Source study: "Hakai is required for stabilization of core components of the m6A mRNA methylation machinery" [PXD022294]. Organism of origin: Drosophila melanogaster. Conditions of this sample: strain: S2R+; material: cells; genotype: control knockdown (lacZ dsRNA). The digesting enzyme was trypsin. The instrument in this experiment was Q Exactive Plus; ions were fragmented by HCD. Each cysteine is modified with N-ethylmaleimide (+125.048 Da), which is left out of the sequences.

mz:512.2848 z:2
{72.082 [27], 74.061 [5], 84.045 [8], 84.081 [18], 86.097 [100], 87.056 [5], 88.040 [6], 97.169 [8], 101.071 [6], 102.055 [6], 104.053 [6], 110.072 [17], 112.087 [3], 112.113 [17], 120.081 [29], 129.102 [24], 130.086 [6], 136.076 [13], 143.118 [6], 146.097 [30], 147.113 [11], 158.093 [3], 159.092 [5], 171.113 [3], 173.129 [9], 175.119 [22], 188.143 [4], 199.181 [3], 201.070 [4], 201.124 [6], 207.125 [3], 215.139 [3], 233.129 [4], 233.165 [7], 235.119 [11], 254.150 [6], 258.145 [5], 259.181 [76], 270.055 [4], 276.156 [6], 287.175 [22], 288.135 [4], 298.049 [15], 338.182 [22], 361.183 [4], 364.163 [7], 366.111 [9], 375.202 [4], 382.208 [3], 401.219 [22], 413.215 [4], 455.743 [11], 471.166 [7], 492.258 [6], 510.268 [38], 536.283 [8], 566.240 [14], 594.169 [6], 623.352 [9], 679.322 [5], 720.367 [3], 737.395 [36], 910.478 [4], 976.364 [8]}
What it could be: unassigned